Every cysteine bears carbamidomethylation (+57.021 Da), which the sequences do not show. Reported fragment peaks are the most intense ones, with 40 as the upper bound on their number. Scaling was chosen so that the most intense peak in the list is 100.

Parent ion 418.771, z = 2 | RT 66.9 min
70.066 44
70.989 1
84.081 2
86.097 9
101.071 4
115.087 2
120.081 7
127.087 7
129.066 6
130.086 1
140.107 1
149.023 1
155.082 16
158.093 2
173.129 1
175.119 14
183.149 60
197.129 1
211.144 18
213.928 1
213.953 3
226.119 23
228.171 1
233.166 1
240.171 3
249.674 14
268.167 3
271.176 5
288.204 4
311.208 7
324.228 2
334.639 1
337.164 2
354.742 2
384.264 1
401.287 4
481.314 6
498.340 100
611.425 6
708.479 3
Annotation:
mz,ion
175.119,y1
288.204,y2
401.287,y3
498.340,y4
249.674,y4²⁺
611.425,y5
708.479,y6
354.742,y6²⁺
129.066,b2
226.119,b3
158.093,y1-NH3
271.176,y2-NH3
384.264,y3-NH3
481.314,y4-NH3
101.071,a2
127.087,GP-CO internal
155.082,GP internal
183.149,PL-CO internal
211.144,PL internal
268.167,GPL internal
324.228,LPL internal
70.066,P immonium
86.097,L/I immonium
Proposed peptide: AGPLPLLR [firm, 99%]
Chemical formula: C39H69N11O9; Calculated mass: 835.5280 Da; Intensity explained: 91%; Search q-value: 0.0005; Neutral mass: 835.527 Da

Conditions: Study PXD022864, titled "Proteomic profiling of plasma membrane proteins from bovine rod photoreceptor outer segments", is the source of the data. Species in the dataset: Bos taurus and Mus musculus. Protease: trypsin. Acquisition details: instrument Q Exactive HF, fragmentation HCD.